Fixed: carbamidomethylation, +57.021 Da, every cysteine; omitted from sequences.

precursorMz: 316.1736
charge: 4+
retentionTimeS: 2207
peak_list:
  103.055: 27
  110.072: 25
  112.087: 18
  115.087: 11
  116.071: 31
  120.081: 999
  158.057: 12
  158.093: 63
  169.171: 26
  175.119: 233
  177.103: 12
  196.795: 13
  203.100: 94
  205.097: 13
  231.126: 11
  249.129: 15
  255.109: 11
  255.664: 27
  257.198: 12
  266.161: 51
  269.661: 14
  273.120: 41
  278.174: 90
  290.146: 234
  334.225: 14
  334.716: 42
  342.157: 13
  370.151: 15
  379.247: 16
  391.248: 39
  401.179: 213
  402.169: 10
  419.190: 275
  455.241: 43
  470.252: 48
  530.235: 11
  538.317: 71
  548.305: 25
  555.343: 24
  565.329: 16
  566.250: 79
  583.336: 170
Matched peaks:
m/z 175.119: y1 +R
m/z 290.146: y2 +D
m/z 419.190: y3 +E
m/z 266.161: b2 +KH
m/z 470.252: b4 +GF
m/z 583.336: b5 +L
m/z 158.093: y1-NH3
m/z 273.120: y2-NH3
m/z 401.179: y3-H2O
m/z 565.329: b5-H2O
m/z 555.343: a5
m/z 177.103: int. GF-CO
m/z 205.097: int. GF
m/z 342.157: int. HGF
m/z 455.241: int. HGFL
m/z 110.072: Imm-H
m/z 112.087: Imm-R-NH3
m/z 120.081: Imm-F
First choice: KHGFLIFEDR
Certainty: 0.99
Monoisotopic mass: 1260.6615 Da | Neutral mass: 1260.665 Da | Order not shown by the fragments: K1-H2, G3-F4, I6-F7

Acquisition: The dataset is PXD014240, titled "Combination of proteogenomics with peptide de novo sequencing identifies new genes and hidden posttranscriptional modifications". The material is from Sordaria macrospora. Sample details: strain: R19027 (wild type); genotype: wild type; genome: PRJNA391581; material: mycelium; time: 7 days; medium: BMM liquid medium; method: trypsin digestion, pH 8. Digested with trypsin.